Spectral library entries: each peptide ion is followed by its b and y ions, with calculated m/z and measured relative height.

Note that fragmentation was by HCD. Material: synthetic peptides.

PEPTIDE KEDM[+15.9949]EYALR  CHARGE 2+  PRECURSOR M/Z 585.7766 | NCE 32
175.119  77 <y1>
258.145  25 <b2>
288.203  15 <y2>
359.240  31 <y3>
373.172  42 <b3>
457.208  2 <y7++>
522.303  63 <y4>
649.250  8 <b5>
651.346  44 <y5>
798.381  38 <y6>
812.313  6 <b6>
883.350  19 <b7>
913.408  90 <y7>
996.434  10 <b8>
1042.451  100 <y8>

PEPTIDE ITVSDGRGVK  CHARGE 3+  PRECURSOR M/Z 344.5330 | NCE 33
147.113  16 <y1>
152.105  2 <y3++>
215.139  5 <b2>
258.666  7 <y5++>
303.203  4 <y3>
316.180  3 <y6++>
359.696  12 <y7++>
409.230  5 <y8++>
459.754  2 <y9++>
516.325  41 <y5>
573.288  2 <b6>
631.352  17 <y6>
718.384  100 <y7>
817.453  4 <y8>

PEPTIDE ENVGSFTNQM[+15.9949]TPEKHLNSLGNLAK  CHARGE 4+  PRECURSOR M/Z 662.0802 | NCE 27
147.113  6 <y1>
218.150  4 <y2>
244.093  29 <b2>
343.161  5 <b3>
474.268  3 <y13+++>
502.298  3 <y5>
533.804  4 <y10++>
597.851  4 <y11++>
599.649  3 <y16+++>
615.382  1 <y6>
637.663  10 <y17+++>
662.373  24 <y12++>
671.346  33 <y18+++>
702.414  4 <y7>
710.899  18 <y13++>
720.369  42 <y19+++>
749.379  32 <y20+++>
761.423  14 <y14++>
768.386  100 <y21+++>
801.409  23 <y22+++>
816.457  8 <y8>
834.941  10 <y15++>
898.970  5 <y16++>
929.541  4 <y9>
955.991  10 <y17++>
1006.515  9 <y18++>
1066.600  1 <y10>
1080.049  1 <y19++>

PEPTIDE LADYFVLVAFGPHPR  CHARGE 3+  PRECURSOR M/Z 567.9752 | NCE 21
185.128  26 <b2>
272.172  2 <y2>
300.155  10 <b3>
355.690  2 <y6++>
391.209  3 <y7++>
440.743  4 <y8++>
463.219  3 <b4>
497.285  9 <y9++>
506.283  3 <y4>
546.819  15 <y10++>
563.305  5 <y5>
610.287  3 <b5>
620.353  25 <y11++>
701.885  16 <y12++>
709.356  3 <b6>
710.373  5 <y6>
759.399  100 <y13++>
781.410  5 <y7>
794.917  41 <y14++>
822.440  2 <b7>
880.479  2 <y8>
993.563  1 <y9>

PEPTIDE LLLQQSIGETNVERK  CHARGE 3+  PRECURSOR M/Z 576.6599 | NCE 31
147.113  8 <y1>
227.175  83 <b2>
303.214  13 <y2>
323.188  1 <y5++>
340.259  6 <b3>
373.711  8 <y6++>
432.257  11 <y3>
466.743  17 <y8++>
468.318  2 <b4>
523.285  11 <y9++>
531.325  7 <y4>
566.801  28 <y10++>
596.377  2 <b5>
630.831  43 <y11++>
645.368  12 <y5>
683.409  3 <b6>
694.860  42 <y12++>
746.416  22 <y6>
751.402  100 <y13++>
807.944  19 <y14++>
875.458  8 <y7>
932.480  56 <y8>
1045.564  13 <y9>
1132.596  22 <y10>
1260.654  15 <y11>